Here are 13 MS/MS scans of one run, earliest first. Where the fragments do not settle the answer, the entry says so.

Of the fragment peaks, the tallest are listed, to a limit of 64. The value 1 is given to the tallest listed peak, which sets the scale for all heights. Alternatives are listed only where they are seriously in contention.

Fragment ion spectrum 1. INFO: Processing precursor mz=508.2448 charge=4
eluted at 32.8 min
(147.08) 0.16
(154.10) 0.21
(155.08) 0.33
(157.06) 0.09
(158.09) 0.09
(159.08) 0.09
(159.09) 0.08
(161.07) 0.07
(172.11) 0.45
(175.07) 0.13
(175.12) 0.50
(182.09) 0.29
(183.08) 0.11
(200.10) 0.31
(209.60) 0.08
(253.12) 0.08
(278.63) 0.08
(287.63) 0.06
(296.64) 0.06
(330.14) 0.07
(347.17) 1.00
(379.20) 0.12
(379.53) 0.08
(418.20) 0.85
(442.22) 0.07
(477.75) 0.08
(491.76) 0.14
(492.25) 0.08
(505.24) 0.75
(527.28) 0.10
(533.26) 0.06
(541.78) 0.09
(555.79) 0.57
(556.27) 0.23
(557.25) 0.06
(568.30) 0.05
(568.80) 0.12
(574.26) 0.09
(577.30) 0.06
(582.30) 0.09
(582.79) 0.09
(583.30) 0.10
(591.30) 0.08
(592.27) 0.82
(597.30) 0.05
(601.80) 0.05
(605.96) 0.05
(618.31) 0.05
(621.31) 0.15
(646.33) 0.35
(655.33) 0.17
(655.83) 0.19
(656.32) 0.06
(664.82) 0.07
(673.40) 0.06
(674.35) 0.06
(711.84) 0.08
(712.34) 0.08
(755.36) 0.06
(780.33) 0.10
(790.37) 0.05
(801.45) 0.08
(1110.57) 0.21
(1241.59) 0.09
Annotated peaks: y1 +R 175.12, y3 +QD 418.20, y3++ 209.60, y4 +S 505.24, y4++ 253.12, y5 +I 618.31, b5 592.27, y1-NH3 158.09, b5-H2O 574.26
Call: NFQTTCGM(ox)SLPRGISQDR at M+3 (outside chance)

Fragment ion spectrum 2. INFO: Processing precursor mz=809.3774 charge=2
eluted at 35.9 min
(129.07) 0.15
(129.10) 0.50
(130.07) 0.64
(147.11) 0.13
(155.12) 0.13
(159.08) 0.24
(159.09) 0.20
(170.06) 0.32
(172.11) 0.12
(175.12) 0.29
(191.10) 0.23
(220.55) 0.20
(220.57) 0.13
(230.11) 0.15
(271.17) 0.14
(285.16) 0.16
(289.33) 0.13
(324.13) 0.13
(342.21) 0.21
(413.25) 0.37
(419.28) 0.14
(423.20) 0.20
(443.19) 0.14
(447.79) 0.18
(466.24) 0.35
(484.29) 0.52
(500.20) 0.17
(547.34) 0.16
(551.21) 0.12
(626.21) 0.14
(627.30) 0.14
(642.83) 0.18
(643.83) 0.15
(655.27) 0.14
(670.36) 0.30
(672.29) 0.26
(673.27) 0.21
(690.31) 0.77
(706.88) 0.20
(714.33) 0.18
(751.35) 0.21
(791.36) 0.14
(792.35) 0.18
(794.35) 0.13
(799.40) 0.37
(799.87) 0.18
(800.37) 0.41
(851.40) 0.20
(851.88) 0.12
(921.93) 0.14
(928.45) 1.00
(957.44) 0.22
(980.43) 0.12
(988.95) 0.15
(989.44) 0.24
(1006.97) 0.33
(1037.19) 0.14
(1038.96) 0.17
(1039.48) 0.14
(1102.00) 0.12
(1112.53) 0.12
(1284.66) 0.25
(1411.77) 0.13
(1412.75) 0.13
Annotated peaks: y2 +TA 191.10, y8 690.31, b3 +KAA 271.17, b4 +A 342.21, b5 +A 413.25, b6 +A 484.29, b7 +W 670.36, b8 +E 799.40, b9 +E 928.45, b11 +PS 1112.53, b15++ 714.33, y3-H2O 230.11, y8-H2O 672.29, y8-NH3 673.27, precursor-H2O++ 800.37, internal AAAA 285.16, internal PSSGN 443.19, internal PSSGNG 500.20, immonium W 159.09
Call: KAAAAAWEEPSSGNGTA (secure)
Molecular formula: C68H104N20O26
Mass error: -1.7 ppm
Intensity explained: 41%
Organism: Homo sapiens

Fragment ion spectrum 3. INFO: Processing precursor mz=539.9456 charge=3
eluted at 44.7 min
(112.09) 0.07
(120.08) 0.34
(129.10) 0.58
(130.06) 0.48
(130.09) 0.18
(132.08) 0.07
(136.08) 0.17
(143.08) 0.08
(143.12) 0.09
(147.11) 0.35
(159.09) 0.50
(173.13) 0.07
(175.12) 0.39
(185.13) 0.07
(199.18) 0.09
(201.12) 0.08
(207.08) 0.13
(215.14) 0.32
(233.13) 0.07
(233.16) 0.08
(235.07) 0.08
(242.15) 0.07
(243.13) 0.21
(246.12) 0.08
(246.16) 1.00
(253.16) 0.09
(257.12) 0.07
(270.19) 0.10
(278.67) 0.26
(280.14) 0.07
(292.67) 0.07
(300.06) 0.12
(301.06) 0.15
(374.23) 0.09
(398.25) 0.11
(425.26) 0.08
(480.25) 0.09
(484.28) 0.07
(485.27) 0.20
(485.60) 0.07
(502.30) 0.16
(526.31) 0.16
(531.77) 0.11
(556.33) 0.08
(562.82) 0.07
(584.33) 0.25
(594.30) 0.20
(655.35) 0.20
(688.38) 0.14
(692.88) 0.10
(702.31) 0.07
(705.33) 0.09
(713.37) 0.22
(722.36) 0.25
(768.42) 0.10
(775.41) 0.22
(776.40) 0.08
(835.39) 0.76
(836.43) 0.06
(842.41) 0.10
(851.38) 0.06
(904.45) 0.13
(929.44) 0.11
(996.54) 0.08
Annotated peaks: y1 +K 147.11, y3 +QV 374.23, y4 +Q 502.30, y5 +W 688.38, y6 +S 775.41, y7 +E 904.45, b2 +IR 270.19, b3 +Q 398.25, b4 +W 584.33, b4++ 292.67, b5 +E 713.37, b6 +E 842.41, b7 +S 929.44, y1-H2O 129.10, y1-NH3 130.09, y4-H2O 484.28, y4-NH3 485.27, b2-NH3 253.16, a4 556.33, immonium R-NH3 112.09, immonium W 159.09
Call: IRQWEESWQQVK at M+1 (secure)
Molecular formula: C73H109N21O21
Intensity explained: 34%
Organism: Homo sapiens

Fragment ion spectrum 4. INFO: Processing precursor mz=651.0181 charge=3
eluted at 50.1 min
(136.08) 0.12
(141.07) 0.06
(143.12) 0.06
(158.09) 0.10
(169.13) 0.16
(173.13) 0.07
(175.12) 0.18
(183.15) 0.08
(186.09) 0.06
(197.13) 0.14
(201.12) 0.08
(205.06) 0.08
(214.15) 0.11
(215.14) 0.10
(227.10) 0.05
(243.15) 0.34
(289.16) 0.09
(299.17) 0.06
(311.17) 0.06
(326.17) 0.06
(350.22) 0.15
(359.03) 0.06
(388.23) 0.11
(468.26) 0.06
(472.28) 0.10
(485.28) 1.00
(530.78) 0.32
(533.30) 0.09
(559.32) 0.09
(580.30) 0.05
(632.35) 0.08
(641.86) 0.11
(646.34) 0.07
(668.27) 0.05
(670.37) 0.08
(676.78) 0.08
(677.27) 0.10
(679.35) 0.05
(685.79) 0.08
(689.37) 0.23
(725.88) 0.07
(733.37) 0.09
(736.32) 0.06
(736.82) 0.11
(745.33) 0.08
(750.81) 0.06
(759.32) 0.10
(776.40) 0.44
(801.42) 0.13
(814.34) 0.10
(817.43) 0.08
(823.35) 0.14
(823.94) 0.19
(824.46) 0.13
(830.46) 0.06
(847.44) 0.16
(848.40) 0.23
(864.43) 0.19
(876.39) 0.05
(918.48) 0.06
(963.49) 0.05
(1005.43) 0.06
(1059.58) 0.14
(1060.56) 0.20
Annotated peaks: y1 +R 175.12, y5 533.30, y6 +H 670.37, y7 +F 817.43, y15++ 801.42, y16+++ +H 580.30, b3 +LVH 350.22, y1-NH3 158.09
Call: LVHPIEGSTTVFHSLASR (probable)
Molecular formula: C87H139N25O26
Mass error: +0.1 ppm
Intensity explained: 11%
Organism: Homo sapiens

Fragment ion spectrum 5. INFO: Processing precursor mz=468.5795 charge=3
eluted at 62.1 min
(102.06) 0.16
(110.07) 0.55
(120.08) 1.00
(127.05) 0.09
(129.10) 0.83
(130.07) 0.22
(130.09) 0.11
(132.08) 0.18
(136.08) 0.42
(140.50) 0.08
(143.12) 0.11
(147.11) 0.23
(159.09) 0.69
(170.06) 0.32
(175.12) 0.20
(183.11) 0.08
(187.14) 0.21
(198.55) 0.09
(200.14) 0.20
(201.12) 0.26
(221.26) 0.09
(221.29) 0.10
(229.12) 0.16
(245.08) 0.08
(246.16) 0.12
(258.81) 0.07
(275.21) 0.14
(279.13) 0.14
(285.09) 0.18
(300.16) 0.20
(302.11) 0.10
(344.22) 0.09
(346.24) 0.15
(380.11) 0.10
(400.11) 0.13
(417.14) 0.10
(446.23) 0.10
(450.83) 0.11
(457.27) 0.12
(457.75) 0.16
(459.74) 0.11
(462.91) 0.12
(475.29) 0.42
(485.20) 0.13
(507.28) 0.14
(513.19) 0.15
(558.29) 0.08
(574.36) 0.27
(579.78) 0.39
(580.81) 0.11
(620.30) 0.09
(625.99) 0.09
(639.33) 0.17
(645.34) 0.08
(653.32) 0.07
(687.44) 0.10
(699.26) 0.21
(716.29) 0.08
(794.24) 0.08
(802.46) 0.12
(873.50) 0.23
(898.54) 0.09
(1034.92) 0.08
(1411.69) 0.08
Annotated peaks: y1 +K 147.11, y2 +K 275.21, y3 +A 346.24, y4 +E 475.29, y5 +V 574.36, y6 +L 687.44, y6++ 344.22, y7 +D 802.46, y8 +A 873.50, b2 +WD 302.11, b3 +D 417.14, b6 +IAD 716.29, y1-H2O 129.10, y1-NH3 130.09, y4-H2O 457.27, b11-NH3++ 620.30, internal DIA 300.16, immonium E 102.06, immonium W 159.09
Call: WDDIADLVEAKK at M+1 (secure)
Molecular formula: C63H99N15O21
Intensity explained: 35%
Organism: Homo sapiens

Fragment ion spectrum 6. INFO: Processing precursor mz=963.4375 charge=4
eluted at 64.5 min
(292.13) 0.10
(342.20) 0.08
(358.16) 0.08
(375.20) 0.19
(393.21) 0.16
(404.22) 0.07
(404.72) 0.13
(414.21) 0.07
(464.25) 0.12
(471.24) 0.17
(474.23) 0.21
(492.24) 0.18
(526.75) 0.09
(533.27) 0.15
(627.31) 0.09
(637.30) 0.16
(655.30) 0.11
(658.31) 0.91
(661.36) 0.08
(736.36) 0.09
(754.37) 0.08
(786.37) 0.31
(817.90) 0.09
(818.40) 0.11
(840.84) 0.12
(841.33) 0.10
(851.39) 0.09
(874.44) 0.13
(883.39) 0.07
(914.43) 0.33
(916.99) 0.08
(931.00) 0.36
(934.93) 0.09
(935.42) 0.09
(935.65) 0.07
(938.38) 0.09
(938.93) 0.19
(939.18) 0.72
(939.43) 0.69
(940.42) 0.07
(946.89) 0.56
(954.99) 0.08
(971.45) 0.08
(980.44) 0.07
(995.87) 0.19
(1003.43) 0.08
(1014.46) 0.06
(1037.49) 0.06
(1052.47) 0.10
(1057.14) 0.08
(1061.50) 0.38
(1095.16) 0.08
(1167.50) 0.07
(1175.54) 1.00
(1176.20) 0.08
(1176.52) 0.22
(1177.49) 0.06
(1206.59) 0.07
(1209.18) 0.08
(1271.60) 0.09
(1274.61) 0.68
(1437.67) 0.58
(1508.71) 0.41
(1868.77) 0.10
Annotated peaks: y3 +QTR 404.22, y4 +E 533.27, y5 +K 661.36, y6++ +F 404.72, y8++ +ED 526.75, y16++ 995.87, b3 +ILD 342.20, b4 +E 471.24, b10 1206.59, b15++ 931.00, y14-H3PO4++ 840.84, y16-H3PO4++ 946.89, y17-H3PO4++ 1003.43, precursor-H3PO4++++ 938.93, precursor-H3PO4++++ isotope 939.18, precursor-H3PO4++++ 2nd isotope 939.43
Call: ILDEIEEHNIKIYHLPDAES(ph)DEDEDFKEQTR (favoured)

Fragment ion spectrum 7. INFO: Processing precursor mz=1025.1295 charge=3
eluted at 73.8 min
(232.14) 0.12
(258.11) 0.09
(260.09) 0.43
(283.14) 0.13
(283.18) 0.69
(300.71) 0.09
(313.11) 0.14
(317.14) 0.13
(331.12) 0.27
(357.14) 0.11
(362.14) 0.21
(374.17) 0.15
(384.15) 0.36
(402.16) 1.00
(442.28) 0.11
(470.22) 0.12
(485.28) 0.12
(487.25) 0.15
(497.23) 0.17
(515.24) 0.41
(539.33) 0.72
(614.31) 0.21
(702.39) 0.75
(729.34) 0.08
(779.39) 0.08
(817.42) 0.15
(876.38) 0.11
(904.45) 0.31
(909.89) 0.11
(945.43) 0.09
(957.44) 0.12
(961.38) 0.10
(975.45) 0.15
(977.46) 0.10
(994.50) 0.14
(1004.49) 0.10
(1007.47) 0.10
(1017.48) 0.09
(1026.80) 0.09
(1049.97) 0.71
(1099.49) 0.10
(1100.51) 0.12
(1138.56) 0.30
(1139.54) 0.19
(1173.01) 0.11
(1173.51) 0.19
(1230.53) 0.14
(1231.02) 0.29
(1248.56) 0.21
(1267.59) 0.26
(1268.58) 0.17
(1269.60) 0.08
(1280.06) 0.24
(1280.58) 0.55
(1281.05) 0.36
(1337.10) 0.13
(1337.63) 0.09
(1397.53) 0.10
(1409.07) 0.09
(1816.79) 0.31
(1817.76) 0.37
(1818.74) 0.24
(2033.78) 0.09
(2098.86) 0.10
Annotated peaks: y2 +GR 232.14, y4 +PL 442.28, y5 +P 539.33, y6 +Y 702.39, y7 +D 817.42, y8 +S 904.45, y10 +SF 1138.56, y11 +E 1267.59, y15 1816.79, y18++ +PGK 1049.97, y19++ +V 1099.49, y20++ +M(ox) 1173.01, y21++ +D 1230.53, y22++ +V 1280.06, b3 +SGD 260.09, b4 +A 331.12, b5 +A 402.16, b6 +I 515.24, b7 +V 614.31, b8 +D 729.34, b9 +M(ox) 876.38, b10 +V 975.45, b4-H2O 313.11, b5-H2O 384.15, b6-H2O 497.23, b10-H2O 957.44, b14-NH3 1337.63, a5 374.17, a6 487.25, internal DAA 258.11, internal PGK 283.18, internal VDM(ox) 362.14, y20++ isotope 1173.51, y21++ isotope 1231.02
Call: SGDAAIVDM(ox)VPGKPMC(cys)VESFSDYPPLGR (probable)
Molecular formula: C131H205N33O44S4
Mass error: -1.1 ppm
Intensity explained: 68%

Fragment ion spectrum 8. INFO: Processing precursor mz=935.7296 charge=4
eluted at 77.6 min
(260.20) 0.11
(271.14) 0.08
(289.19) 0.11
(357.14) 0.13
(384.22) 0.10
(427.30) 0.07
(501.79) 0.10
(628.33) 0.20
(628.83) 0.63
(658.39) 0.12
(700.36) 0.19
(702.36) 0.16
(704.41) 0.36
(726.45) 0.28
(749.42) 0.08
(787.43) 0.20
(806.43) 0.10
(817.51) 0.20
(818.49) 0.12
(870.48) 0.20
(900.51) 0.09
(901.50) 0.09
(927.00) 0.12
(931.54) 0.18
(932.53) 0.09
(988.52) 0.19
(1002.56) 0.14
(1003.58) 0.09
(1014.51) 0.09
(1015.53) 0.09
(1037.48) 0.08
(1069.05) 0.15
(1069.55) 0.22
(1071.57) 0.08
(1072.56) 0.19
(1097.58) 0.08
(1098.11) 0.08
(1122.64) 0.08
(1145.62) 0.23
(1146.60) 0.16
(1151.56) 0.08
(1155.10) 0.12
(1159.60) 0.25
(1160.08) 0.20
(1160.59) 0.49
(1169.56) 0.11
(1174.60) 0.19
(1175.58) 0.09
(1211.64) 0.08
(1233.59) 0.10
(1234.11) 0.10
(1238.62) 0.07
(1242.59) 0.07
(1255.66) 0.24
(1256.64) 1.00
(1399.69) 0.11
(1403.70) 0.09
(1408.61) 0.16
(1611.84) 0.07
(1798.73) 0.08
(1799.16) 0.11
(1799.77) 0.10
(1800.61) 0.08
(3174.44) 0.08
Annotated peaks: y5 658.39, y6 +Q(deam) 787.43, y7 +I 900.51, y8 +D 1015.53, y9 +G 1072.56, y10 +S 1159.60, y11 +P 1256.64, y11++ 628.83, y12 +F 1403.70, y12++ 702.36, y22++ 1233.59, b6 704.41, b7 +L 817.51, b8 +N 931.54, b9 +A 1002.56, b9++ 501.79, b20++ 1069.05, b32+++ 1151.56, y11-H2O 1238.62, y18-H2O++ 1014.51, b22-H2O++ 1160.08, b22-NH3++ 1160.59, b23-NH3++ 1234.11, internal PSGD 357.14, y7 isotope 901.50, b20++ isotope 1069.55
Call: RVYATILNAGTNTDGFKEQGVTFPSGDIQ(deam)EQLIR (uncertain)

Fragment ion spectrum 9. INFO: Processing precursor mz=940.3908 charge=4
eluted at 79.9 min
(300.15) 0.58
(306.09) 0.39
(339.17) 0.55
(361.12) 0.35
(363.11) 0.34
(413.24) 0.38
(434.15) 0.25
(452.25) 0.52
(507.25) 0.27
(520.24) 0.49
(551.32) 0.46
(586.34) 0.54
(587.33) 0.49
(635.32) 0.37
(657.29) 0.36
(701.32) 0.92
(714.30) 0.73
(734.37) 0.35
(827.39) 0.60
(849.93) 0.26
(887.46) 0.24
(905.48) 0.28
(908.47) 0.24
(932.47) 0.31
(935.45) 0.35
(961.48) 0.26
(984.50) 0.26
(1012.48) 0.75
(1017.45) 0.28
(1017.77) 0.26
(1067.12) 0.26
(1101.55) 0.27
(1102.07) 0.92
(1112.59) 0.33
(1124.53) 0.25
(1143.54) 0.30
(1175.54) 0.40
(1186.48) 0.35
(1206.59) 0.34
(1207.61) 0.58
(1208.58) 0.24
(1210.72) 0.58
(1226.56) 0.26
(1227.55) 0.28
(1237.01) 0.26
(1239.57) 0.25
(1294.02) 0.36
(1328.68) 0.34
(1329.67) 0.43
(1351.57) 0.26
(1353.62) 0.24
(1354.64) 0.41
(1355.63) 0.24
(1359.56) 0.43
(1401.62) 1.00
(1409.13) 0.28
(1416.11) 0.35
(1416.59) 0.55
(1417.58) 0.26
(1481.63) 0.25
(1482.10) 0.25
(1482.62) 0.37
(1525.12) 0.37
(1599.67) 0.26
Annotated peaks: y5 520.24, y6 +H 657.29, y8 +LG 827.39, y10 +GQ 1012.48, y11 +Y 1175.54, y13 +PE 1401.62, y13++ 701.32, y25++ 1359.56, y26++ +I 1416.11, y27++ +M 1481.63, y28++ +S 1525.12, b3 +MAC 306.09, b4 +G 363.11, b5 +A 434.15, internal CGAE 361.12
Call: MACGAEFSMIM(ox)DCKGNLYS(-h2o)FGCPEYGQLGHNSDGK (outside chance) / MACGAEFSMIM(ox)D(-h2o)CKGNLYSFGCPEYGQLGHNSDGK (outside chance) / MACGAEFSM(ox)IMD(-h2o)CKGNLYSFGCPEYGQLGHNSDGK (outside chance)

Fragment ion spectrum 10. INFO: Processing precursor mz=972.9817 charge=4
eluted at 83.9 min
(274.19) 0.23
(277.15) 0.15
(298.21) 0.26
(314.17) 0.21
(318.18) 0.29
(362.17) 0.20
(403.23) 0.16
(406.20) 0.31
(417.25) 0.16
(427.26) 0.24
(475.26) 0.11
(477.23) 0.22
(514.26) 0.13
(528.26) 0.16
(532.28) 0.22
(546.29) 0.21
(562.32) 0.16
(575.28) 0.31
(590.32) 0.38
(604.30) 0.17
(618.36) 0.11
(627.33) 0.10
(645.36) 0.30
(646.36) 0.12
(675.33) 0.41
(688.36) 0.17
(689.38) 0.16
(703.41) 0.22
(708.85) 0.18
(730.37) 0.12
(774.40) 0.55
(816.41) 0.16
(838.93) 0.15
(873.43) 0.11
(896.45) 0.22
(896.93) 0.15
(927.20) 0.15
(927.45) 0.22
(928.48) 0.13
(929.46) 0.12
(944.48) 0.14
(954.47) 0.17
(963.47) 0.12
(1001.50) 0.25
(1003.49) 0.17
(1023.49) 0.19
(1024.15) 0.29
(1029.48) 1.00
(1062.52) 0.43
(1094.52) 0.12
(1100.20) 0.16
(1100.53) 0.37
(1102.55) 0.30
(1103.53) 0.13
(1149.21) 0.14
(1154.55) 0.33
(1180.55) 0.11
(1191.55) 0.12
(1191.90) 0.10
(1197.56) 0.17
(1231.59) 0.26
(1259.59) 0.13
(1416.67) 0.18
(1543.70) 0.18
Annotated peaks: y2 +VR 274.19, y3 +E 403.23, y5 +GD 575.28, y6 +I 688.36, y7 +Q 816.41, y8 +Q 944.48, y9 +G 1001.50, y10 +T 1102.55, y11 +E 1231.59, y13++ +GK 708.85, y15++ +FL 838.93, y16++ +D 896.45, y18++ +VD 1003.49, y30+++ 1100.53, b3 +LAL 298.21, b4 +E 427.26, b5 +Y 590.32, b6 +I 703.41, b21++ 1180.55, b26+++ 963.47, y8-NH3 927.45, a5 562.32, internal ALE 314.17, internal FLG 318.18, internal LEY 406.20
Call: LALEYIVPCM(ox)N(-nh3)KHGICVVDDFLGKETGQQIGDEVR (uncertain)

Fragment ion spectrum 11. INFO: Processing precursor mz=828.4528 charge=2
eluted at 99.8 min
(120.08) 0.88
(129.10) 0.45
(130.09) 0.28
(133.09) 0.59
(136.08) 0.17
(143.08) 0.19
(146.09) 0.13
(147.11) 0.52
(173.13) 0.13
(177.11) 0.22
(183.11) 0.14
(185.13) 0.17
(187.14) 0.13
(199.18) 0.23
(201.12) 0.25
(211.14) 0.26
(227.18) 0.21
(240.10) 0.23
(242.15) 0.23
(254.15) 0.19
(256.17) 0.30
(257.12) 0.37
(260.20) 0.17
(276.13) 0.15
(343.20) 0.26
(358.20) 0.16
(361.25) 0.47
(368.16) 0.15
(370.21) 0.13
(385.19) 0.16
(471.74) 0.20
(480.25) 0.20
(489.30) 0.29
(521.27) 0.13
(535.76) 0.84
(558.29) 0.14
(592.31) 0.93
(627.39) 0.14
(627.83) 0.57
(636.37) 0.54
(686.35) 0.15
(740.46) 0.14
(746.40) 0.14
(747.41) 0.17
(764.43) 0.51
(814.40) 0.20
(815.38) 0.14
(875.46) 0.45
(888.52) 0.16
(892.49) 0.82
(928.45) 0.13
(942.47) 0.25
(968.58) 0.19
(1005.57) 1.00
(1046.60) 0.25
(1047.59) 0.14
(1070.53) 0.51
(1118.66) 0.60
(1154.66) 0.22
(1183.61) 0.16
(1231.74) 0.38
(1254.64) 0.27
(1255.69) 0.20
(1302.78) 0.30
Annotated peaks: y3 +PLE 358.20, y5 +RL 627.39, y6 +L 740.46, y8 +DL 968.58, y9 +W 1154.66, y10 +T 1255.69, b2 +LS 201.12, b2-H2O 183.11, b3-H2O 254.15, a2 173.13
Call: LSAETWDLLRLPLE (probable)
Molecular formula: C76H122N18O23
Mass error: -1.2 ppm
Intensity explained: 9%
Organism: Homo sapiens

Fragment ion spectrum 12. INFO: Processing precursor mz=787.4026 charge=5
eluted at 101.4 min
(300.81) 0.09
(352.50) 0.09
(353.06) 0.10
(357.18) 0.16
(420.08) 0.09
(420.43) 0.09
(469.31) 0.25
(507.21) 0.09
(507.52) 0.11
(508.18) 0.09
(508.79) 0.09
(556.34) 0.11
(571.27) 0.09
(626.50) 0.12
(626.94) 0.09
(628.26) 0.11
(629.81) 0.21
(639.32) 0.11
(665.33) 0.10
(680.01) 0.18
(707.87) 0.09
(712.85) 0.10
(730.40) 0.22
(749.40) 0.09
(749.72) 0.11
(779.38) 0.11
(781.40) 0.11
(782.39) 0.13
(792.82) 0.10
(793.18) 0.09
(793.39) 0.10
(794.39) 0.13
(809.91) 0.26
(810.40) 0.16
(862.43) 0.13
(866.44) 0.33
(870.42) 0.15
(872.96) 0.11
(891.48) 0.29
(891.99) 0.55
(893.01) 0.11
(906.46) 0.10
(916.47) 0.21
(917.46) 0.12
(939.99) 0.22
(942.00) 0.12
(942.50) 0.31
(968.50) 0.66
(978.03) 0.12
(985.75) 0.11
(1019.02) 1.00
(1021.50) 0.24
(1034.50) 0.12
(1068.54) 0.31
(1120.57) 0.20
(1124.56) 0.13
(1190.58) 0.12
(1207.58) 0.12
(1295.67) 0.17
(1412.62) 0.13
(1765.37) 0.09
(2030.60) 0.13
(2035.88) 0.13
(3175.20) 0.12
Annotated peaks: y4 469.31, y5 +S 556.34, y7 +SS 730.40, y13 1295.67, y15++ +EH 781.40, y16++ +G 809.91, y17++ +L 866.44, y18++ +F 939.99, y19++ +G 968.50, y20++ +T 1019.02, y21++ +V 1068.54, b5 665.33, b6 +Q 793.39, b7 +L 906.46, b8 +D 1021.50, b9 +V 1120.57, b10 +S 1207.58, y14-H2O++ 707.87, b10-NH3 1190.58, b11-NH3++ 639.32, b12-NH3++ 712.85, internal QLD 357.18
Call: LVEWHQLDVSSFLDQVTGFLGEHGQLD(-h2o)GLSSSPPKK (outside chance)

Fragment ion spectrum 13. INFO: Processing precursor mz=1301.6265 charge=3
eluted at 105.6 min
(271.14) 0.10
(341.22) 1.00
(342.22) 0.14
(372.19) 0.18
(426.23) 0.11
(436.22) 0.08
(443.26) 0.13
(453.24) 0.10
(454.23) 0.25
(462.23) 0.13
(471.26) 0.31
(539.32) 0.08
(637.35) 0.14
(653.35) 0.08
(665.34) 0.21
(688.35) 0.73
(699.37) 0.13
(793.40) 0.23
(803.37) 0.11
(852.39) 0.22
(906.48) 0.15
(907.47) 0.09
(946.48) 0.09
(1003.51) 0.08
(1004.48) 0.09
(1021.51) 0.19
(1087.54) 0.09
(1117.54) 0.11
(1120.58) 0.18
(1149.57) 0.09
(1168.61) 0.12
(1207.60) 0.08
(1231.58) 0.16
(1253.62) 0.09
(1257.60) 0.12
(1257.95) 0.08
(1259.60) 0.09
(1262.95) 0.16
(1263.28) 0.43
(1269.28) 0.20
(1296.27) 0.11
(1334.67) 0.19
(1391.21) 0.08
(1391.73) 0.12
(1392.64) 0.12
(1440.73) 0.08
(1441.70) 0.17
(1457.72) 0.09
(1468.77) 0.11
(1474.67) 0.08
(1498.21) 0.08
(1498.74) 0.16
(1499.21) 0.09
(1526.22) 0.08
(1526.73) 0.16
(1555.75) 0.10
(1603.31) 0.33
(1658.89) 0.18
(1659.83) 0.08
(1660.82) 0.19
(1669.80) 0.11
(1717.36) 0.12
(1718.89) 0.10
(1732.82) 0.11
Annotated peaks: y3 +PPK 341.22, y8 852.39, y21++ 1117.54, y23++ +LD 1231.58, y28++ 1499.21, y29++ +L 1555.75, b5 665.34, b6 +Q 793.40, b7 +L 906.48, b8 +D 1021.51, b9 +V 1120.58, b10 +S 1207.60, b12 +SF 1441.70, b14 +LD 1669.80, b27++ 1526.22, b8-H2O 1003.51, b8-NH3 1004.48, b20-NH3++ 1149.57, b32-H3PO4++ 1732.82, a5 637.35, b27++ isotope 1526.73
Call: LVEWHQLDVSSFLDQVTGFLGEHGQLDGLSSS(ph)PPK (uncertain) / LVEWHQLDVSSFLDQVTGFLGEHGQLDGLS(ph)SSPPK (outside chance) / LVEWHQLDVSSFLDQVTGFLGEHGQLDGLSS(ph)SPPK (outside chance)
Organism: Homo sapiens

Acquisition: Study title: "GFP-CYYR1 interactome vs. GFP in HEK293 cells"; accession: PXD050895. Sample: Homo sapiens. Proteolysis was carried out with trypsin. The instrument was Q Exactive HF-X, and the fragmentation method was HCD.